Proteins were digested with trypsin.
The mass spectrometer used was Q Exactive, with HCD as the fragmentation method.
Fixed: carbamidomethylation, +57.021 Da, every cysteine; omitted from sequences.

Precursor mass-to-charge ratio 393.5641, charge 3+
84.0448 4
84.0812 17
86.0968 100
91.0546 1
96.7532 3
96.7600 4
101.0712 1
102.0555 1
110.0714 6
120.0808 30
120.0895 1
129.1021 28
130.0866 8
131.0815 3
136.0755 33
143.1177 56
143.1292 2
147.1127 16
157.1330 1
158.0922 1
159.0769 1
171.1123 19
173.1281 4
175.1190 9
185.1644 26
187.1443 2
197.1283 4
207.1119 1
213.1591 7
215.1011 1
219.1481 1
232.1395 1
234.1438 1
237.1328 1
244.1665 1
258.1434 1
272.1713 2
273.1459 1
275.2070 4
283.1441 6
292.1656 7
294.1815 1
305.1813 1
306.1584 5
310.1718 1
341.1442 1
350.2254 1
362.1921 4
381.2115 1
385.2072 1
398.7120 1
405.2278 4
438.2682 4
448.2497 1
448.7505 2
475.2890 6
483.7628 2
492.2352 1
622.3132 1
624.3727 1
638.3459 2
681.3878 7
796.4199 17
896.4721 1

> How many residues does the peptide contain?
Number of residues: 11.

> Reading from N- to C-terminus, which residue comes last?
Lysine [K].

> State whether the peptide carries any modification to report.
Modifications to report: none.

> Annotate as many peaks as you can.
- y1, 147.1127
- y2, 275.2070
- y3, 438.2682
- y5, 624.3727
- y6, 681.3878
- y7, 796.4199
- y7(2+), 398.7120
- y8(2+), 448.2497
- y9(2+), 483.7628
- b2, 213.1591
- y1-H2O, 129.1021
- y1-NH3, 130.0866
- a2, 185.1644
- int. VA-CO, 143.1177
- int. VA, 171.1123
- int. VD, 215.1011
- int. YK, 292.1656
- int. VAVD, 385.2072
- immonium K-NH3, 84.0812
- immonium L/I, 86.0968
- immonium Y, 136.0755

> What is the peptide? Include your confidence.
IVAVDGSVYKK (high)